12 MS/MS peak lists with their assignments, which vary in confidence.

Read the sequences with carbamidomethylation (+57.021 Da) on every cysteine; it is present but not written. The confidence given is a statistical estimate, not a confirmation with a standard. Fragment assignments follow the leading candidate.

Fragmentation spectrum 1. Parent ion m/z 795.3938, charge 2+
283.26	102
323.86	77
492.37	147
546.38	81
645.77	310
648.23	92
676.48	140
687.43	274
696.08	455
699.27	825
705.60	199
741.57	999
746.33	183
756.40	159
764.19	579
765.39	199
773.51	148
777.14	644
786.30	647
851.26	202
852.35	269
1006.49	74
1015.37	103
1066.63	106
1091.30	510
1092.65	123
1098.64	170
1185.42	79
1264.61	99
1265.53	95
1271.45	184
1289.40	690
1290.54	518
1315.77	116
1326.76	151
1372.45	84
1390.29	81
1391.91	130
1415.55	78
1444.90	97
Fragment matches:
mz,ion
851.26,y7
1091.30,y9 +PE[Methyl]
546.38,y9^2+
1289.40,y11 +PT
645.77,y11^2+
1390.29,y12 +T
696.08,y12^2+
1098.64,b10
1185.42,b11 +S
1415.55,b13 +ET
1271.45,y11-H2O
1372.45,y12-H2O
283.26,b3-H2O
492.37,y4 or b9^2+
786.30,precursor-H2O^2+
1290.54,y11 M+1
ID: AKTPTPE[Methyl]PFDSETR
How sure: 0.85
Other possibilities: other - 0.15
Elemental formula: C69H108N18O25; Precursor error: -0.2 ppm; Stretches of unproven order: A1-K2, P4-T5, P6-E7, P8-D10, E12-T13

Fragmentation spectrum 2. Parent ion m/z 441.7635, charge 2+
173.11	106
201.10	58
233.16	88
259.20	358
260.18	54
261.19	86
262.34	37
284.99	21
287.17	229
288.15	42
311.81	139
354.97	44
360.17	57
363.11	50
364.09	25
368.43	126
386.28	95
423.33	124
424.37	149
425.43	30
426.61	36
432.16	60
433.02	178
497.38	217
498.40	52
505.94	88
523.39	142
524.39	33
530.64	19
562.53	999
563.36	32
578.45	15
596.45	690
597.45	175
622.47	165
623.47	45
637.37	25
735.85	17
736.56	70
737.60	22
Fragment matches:
mz,ion
360.17,y3 +NVK
497.38,y4 +H
596.45,y5 +V
287.17,b2 +[Delta:H(2)C(2)]-FL
386.28,b3 +V
523.39,b4 +H
637.37,b5 +N
736.56,b6 +V
578.45,y5-H2O
368.43,b3-H2O
259.20,a2
433.02,precursor-H2O^2+
498.40,y4 M+1
524.39,b4 M+1
597.45,y5 M+1
737.60,b6 M+1
ID: [Delta:H(2)C(2)]-FLVHNVK
How sure: 0.50
Other possibilities: other - 0.50

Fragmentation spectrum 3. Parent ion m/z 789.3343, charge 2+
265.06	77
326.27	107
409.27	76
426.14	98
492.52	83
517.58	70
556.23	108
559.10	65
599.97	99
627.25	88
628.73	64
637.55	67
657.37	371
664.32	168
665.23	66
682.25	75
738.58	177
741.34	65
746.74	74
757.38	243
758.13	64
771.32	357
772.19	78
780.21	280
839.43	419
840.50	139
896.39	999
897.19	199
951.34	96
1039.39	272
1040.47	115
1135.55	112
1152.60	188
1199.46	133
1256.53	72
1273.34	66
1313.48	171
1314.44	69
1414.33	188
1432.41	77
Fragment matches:
mz,ion
409.27,y3 +YVK
556.23,y4 +M[Oxidation]
627.25,y5 +A
839.43,y7 +PD
896.39,y8 +G
1039.39,y9 +E[Methyl]
1199.46,y10 +C
1256.53,y11 +G
628.73,y11^2+
1313.48,y12 +G
657.37,y12^2+
265.06,b2 +TY
682.25,b6
951.34,b9 +GPD
664.32,b6-H2O
780.21,precursor-H2O^2+
665.23,b6-H2O M+1
840.50,y7 M+1
1040.47,y9 M+1
ID: TYGGCE[Methyl]GPDAM[Oxidation]YVK
How sure: 0.90
Elemental formula: C67H100N16O24S2; Precursor error: +0.2 ppm; Stretches of unproven order: T1-Y2, P8-D9, Y12-K14

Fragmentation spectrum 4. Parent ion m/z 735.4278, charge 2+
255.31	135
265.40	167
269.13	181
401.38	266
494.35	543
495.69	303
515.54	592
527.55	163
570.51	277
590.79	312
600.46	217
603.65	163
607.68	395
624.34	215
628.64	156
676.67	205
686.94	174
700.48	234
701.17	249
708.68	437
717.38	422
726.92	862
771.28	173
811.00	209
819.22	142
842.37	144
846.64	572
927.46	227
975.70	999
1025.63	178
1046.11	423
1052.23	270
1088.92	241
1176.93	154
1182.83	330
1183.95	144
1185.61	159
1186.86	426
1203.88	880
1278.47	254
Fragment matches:
mz,ion
401.38,y3 +LLR
515.54,y4 +N
628.64,y5 +L
846.64,y7 +FA
975.70,y8 +E
1088.92,y9 +L
495.69,b4
624.34,b5 +E
842.37,b7 +FA
1182.83,b10 +LNL
1183.95,b10 M+1
ID: [Delta:H(2)C(2)]-LQNLEFALNLLR
How sure: 0.80
Other possibilities: other - 0.20

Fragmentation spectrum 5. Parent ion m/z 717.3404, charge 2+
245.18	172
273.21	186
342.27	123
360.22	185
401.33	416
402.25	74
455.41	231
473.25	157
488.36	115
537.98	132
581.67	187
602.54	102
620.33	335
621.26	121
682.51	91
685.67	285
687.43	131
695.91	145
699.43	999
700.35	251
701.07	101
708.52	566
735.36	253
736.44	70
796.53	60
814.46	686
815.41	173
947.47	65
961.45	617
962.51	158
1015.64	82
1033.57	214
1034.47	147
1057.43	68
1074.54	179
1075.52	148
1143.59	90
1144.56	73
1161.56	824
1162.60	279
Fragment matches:
mz,ion
401.33,y3 +PER
488.36,y4 +S
699.43,y6 +PN
814.46,y7 +D
961.45,y8 +M[Oxidation]
1074.54,y9 +L
537.98,y9^2+
1161.56,y10 +S
273.21,b2 +[Delta:H(2)C(2)]-VF
360.22,b3 +S
473.25,b4 +L
620.33,b5 +M[Oxidation]
735.36,b6 +D
1033.57,b9 +PNS
796.53,y7-H2O
1057.43,y9-NH3
1143.59,y10-H2O
342.27,b3-H2O
455.41,b4-H2O
245.18,a2
708.52,precursor-H2O^2+
402.25,y3 M+1
621.26,b5 M+1
700.35,y6 M+1
736.44,b6 M+1
815.41,y7 M+1
962.51,y8 M+1
1034.47,b9 M+1
1075.52,y9 M+1
1162.60,y10 M+1
ID: [Delta:H(2)C(2)]-VFSLM[Oxidation]DPNSPER
How sure: 0.80
Other possibilities: other - 0.20

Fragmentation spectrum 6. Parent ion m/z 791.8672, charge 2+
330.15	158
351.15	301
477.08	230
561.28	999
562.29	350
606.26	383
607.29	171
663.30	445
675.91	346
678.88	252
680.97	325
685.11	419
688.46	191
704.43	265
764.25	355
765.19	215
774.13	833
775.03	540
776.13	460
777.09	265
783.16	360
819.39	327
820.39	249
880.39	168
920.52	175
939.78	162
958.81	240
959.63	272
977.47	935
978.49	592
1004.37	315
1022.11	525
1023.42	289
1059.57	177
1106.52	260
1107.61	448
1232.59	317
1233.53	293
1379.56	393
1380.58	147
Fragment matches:
mz,ion
351.15,y3 +FGK
561.28,y5 +PI
704.43,y6 +E[Methyl]
819.39,y7 +D
920.52,y8 +T
977.47,y9 +G
1106.52,y10 +E
685.11,y12^2+ +DF
330.15,b3 +DVD
477.08,b4 +F
606.26,b5 +E
663.30,b6 +G
764.25,b7 +T
1232.59,b11
1379.56,b12 +F
1004.37,b9-H2O
783.16,precursor-H2O^2+
562.29,y5 M+1
607.29,b5 M+1
765.19,b7 M+1
978.49,y9 M+1
1233.53,b11 M+1
1380.58,b12 M+1
ID: DVDFEGTDE[Methyl]PIFGK
How sure: 0.90
Elemental formula: C71H103N15O26; Precursor error: -0.0 ppm; Stretches of unproven order: D1-V2, P10-I11, G13-K14

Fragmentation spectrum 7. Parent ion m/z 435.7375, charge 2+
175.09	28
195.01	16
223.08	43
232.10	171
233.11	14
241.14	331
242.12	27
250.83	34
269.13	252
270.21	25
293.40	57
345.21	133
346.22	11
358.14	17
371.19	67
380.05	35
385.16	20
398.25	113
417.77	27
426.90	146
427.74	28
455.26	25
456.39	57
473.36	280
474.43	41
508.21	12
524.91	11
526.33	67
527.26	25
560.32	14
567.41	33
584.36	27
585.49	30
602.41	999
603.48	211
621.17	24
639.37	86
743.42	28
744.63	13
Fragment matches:
mz,ion
175.09,y1 +R
232.10,y2 +G
345.21,y3 +L
473.36,y4 +Q
602.41,y5 +E
269.13,b2 +[Delta:H(2)C(2)]-EL
398.25,b3 +E
526.33,b4 +Q
639.37,b5 +L
455.26,y4-H2O
584.36,y5-H2O
241.14,a2
426.90,precursor-H2O^2+
474.43,y4 M+1
527.26,b4 M+1
603.48,y5 M+1
ID: [Delta:H(2)C(2)]-ELEQLGR
How sure: 0.85
Other possibilities: other - 0.15
Precursor error: -0.3 ppm; Stretches of unproven order: E1-L2

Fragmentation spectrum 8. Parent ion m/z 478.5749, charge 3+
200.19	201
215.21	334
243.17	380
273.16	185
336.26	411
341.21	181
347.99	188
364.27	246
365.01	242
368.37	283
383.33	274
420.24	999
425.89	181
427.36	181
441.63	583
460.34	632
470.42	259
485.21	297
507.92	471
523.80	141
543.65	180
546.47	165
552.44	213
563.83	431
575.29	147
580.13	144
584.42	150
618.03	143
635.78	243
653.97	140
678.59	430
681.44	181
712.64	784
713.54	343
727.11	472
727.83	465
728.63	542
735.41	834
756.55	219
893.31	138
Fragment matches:
mz,ion
420.24,y3 +LCK
678.59,y5 +DE[Methyl]
735.41,y6 +G
368.37,y6^2+
441.63,y7^2+ +F
552.44,b5
756.55,b7 +FG
507.92,b9^2+ +DE[Methyl]
681.44,b6-H2O
427.36,b8-H2O^2+
ID: SLHTLFGDE[Methyl]LCK
How sure: 0.35
Other possibilities: other - 0.65

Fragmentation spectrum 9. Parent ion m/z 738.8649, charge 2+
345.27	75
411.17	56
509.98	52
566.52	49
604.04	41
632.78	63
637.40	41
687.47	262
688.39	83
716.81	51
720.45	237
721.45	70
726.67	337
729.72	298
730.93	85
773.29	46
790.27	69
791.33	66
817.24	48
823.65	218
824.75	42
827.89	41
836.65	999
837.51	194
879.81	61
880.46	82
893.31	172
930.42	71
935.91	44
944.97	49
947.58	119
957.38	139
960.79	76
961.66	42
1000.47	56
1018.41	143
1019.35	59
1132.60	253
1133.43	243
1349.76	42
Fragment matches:
mz,ion
345.27,y3 +PTK
790.27,y7
411.17,b4
687.47,b6 +FE
947.58,b8 +PY
1018.41,b9 +A
1132.60,b10 +N
930.42,b8-NH3
1000.47,b9-H2O
729.72,precursor-H2O^2+
688.39,b6 M+1
1019.35,b9 M+1
ID: [Delta:H(2)C(2)]-GGNRFEPYANPTK
How sure: 0.35
Other possibilities: other - 0.65

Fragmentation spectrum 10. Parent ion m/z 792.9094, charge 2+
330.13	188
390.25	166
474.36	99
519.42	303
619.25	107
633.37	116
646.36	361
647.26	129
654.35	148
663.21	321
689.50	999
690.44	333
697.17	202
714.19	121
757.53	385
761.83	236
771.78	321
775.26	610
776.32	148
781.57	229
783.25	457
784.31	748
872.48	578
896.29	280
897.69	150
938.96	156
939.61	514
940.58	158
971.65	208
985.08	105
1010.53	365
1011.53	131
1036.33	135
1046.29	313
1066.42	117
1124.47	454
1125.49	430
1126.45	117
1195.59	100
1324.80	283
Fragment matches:
mz,ion
390.25,y3 +QSR
519.42,y4 +E
689.50,y6 +GI
939.61,y8 +HL
1010.53,y9 +A
1124.47,y10 +N
619.25,y11^2+ +I
1324.80,y12 +S
663.21,y12^2+
646.36,b6
896.29,b8 +HL
1066.42,b10 +GI
1195.59,b11 +E
330.13,b3-H2O
784.31,precursor-H2O^2+
647.26,b6 M+1
690.44,y6 M+1
940.58,y8 M+1
1011.53,y9 M+1
ID: [Delta:H(2)C(2)]-YASINAHLGIEQSR
How sure: 0.85
Other possibilities: other - 0.15
Precursor error: -0.9 ppm; Stretches of unproven order: Y1-A2, H7-L8, G9-I10, Q12-R14

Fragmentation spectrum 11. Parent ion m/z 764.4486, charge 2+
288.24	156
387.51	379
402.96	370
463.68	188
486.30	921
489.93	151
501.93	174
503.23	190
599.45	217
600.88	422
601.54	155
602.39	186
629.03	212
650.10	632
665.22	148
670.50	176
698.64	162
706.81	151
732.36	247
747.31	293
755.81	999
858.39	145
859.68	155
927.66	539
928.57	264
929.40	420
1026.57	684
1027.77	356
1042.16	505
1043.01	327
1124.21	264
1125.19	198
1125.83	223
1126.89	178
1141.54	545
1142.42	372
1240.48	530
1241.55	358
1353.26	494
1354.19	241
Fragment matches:
mz,ion
288.24,y2 +IR
387.51,y3 +V
486.30,y4 +V
599.45,y5 +I
670.50,y6 +A
927.66,y8 +QE
1026.57,y9 +V
1125.83,y10 +V
402.96,b3 +[Delta:H(2)C(2)]-VNY
501.93,b4 +V
601.54,b5 +V
858.39,b7 +QE
929.40,b8 +A
1141.54,b10 +IV
1240.48,b11 +V
755.81,precursor-H2O^2+
928.57,y8 M+1
1027.77,y9 M+1
1126.89,y10 M+1
1142.42,b10 M+1
1241.55,b11 M+1
ID: [Delta:H(2)C(2)]-VNYVVQEAIVVIR
How sure: 0.90
Precursor error: +0.4 ppm; Stretches of unproven order: V1-Y3, Q6-E7, I12-R13

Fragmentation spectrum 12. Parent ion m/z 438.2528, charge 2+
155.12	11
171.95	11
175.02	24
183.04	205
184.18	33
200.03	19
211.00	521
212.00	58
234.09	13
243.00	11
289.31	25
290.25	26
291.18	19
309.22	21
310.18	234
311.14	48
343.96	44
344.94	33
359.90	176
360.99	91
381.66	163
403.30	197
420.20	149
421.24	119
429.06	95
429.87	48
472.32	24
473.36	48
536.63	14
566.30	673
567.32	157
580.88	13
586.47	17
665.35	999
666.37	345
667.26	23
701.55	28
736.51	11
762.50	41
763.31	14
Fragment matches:
mz,ion
175.02,y1 +R
290.25,y2 +D
403.30,y3 +I
566.30,y4 +Y
665.35,y5 +V
211.00,b2 +[Delta:H(2)C(2)]-LA
310.18,b3 +V
473.36,b4 +Y
701.55,b6 +ID
359.90,y6-H2O^2+
183.04,a2
429.06,precursor-H2O^2+
567.32,y4 M+1
666.37,y5 M+1
ID: [Delta:H(2)C(2)]-LAVYIDR
How sure: 0.75
Other possibilities: other - 0.25

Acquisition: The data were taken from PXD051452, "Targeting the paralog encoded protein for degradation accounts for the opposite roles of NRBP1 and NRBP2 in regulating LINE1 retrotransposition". Origin (species): Homo sapiens. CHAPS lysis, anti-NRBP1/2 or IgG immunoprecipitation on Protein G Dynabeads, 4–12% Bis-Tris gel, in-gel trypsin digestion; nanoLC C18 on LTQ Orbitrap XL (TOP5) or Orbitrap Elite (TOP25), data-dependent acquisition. Peptides were produced with trypsin as the protease. Expect fragment mass errors of up to 0.5 m/z.